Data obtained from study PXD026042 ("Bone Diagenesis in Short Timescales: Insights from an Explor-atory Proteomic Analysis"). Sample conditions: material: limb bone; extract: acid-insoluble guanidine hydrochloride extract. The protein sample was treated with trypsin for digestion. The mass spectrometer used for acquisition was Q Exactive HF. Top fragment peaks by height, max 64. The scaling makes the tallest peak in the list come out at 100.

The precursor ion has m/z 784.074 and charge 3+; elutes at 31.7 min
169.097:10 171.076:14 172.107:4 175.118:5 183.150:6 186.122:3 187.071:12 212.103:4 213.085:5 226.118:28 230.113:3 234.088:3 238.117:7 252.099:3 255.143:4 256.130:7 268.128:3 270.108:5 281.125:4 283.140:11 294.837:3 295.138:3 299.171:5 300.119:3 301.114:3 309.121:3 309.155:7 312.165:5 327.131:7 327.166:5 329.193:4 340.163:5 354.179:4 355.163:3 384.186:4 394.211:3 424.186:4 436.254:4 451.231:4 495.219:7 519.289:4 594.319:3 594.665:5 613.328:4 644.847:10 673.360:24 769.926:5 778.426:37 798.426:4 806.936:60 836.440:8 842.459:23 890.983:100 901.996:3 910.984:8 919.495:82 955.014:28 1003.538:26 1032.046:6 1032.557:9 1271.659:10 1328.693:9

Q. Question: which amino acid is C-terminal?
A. Residue: arginine (R).

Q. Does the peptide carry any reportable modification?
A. No.

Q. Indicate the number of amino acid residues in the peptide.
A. 27 residues in total.

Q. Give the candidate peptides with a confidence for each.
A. GETGPAGPAGPIGPAGARGPAGPQGPR 0.99

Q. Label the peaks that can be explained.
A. 175.12 is y1, 329.19 is y3, 836.44 is y9, 644.85 is y14(2+), 673.36 is y15(2+), 778.43 is y17(2+), 806.94 is y18(2+), 842.46 is y19(2+), 890.98 is y20(2+), 919.50 is y21(2+), 955.01 is y22(2+), 1003.54 is y23(2+), 1032.05 is y24(2+), 187.07 is b2, 255.14 is y2-NH3, 312.17 is y3-NH3, 1271.66 is y14-NH3, 1328.69 is y15-NH3, 769.93 is y17-NH3(2+), 798.43 is y18-NH3(2+), 910.98 is y21-NH3(2+), 270.11 is b3-H2O, 327.13 is b4-H2O, 424.19 is b5-H2O, 495.22 is b6-H2O, 169.10 is int(PA), 226.12 is int(PQ), 238.12 is int(TGP-H2O), 256.13 is int(TGP), 283.14 is int(GPQ), 327.17 is int(TGPA), 340.16 is int(GPQG), 354.18 is int(AGPQ), 394.21 is int(PAGPA), 436.25 is int(PAGPI), 451.23 is int(PAGPQ), 1032.56 is y24(2+) 13C

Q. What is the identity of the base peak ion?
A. The ion observed at m/z 890.983 is y20(2+). It represents the last 20 residues (PAGPIGPAGARGPAGPQGPR), charge 2+.